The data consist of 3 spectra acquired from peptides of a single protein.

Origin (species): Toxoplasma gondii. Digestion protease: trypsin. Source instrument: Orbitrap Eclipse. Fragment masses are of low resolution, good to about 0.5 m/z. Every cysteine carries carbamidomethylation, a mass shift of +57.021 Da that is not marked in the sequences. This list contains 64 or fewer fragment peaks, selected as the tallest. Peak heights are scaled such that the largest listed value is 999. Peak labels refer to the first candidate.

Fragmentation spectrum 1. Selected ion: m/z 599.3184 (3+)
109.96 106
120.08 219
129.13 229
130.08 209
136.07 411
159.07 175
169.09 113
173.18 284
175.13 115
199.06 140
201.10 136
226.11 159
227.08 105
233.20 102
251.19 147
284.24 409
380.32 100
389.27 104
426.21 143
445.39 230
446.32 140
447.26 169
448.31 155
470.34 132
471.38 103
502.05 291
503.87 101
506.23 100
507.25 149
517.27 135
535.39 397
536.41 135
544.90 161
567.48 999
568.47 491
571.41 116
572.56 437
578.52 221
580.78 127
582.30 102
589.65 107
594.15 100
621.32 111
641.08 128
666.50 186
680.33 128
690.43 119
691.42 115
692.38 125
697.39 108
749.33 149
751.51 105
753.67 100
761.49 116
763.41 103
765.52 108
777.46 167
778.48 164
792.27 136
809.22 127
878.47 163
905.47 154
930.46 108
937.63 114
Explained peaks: imm Y (136.07), a2 (173.18), y1 (175.13), b2 (201.10), y5²⁺ (284.24), b4 (426.21), y4 (470.34), y5 (567.48), y5 13C (568.47), y6 (666.50)
Best candidate: TVPQYQYSYVPVVPR, probability 0.99

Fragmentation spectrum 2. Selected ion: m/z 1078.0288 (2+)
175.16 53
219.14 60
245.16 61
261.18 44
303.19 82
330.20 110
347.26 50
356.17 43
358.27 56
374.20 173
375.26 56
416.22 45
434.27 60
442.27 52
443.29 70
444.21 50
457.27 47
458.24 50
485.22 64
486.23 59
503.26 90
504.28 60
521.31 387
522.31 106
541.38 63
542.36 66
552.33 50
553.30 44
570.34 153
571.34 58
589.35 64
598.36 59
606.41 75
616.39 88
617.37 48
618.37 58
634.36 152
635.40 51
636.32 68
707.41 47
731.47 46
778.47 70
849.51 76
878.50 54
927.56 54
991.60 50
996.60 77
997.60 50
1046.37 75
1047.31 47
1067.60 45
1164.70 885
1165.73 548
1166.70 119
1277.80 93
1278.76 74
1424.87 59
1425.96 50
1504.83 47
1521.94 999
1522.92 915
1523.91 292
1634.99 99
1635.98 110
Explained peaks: b3 (303.19), b4-H2O (356.17), b4 (374.20), b4 13C (375.26), y4 (434.27), b5-H2O (503.26), b5 or y5 (521.31), a6 (606.41), b6-H2O (616.39), y6-H2O (618.37), b6 (634.36), b6 13C (635.40), y6 (636.32), y7 (707.41), b7 (731.47), y8 (778.47), y9 (849.51), b8 (878.50), b9 (991.60), y10 (996.60), y10 13C (997.60), y11 (1067.60), y12 (1164.70), y12 13C (1165.73), y13 (1277.80), y14 (1424.87), y14 13C (1425.96), y15-NH3 (1504.83), y15 (1521.94), y15 13C (1522.92), y16 (1634.99), y16 13C (1635.98)
Best candidate: SSQAM[Oxidation]LPFLPAFAAADSASTR, probability 0.98

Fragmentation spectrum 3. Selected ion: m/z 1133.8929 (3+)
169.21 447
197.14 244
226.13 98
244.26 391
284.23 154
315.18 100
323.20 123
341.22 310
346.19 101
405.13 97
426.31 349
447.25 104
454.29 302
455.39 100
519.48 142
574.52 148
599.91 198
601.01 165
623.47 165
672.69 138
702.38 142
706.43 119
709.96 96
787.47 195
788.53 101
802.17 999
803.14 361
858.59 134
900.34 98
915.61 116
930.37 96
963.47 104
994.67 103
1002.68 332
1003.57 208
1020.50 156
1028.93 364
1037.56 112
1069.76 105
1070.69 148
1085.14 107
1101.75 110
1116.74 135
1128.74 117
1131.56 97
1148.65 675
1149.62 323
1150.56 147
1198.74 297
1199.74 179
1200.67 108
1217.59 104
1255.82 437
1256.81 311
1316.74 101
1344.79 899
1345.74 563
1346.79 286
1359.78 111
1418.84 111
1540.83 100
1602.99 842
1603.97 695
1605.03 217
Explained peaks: y2 or b2 (244.26), b3 or y3 (315.18), b4-NH3 (426.31), y12²⁺ (599.91), b11²⁺ (623.47), b6 (702.38), y14²⁺ (709.96), y8 (787.47), y8 13C (788.53), y16²⁺ (802.17), y17²⁺ (858.59), y9 (915.61), b8 (963.47), y10 (1002.68), b9 (1020.50), y21²⁺ (1028.93), y11 (1101.75), b10-NH3 (1131.56), b10 (1148.65), b10 13C (1149.62), y12 (1198.74), y13 (1255.82), y13 13C (1256.81), a12 (1316.74), b12 (1344.79), b12 13C (1345.74), y14 (1418.84), b14 (1540.83), y16 (1602.99), y16 13C (1603.97)
Best candidate: KDAQCVTCGQPVPVSGLPSYGPVSQTQTAAAPK, probability 0.99

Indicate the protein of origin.
Uncharacterized protein (TGME49_306190, A0A125YVN5).

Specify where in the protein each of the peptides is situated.
SSQAMLPFLPAFAAADSASTR (218-238), TVPQYQYSYVPVVPR (279-293), KDAQCVTCGQPVPVSGLPSYGPVSQTQTAAAPK (414-446).

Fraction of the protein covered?
15% coverage, from 69 of 469 residues.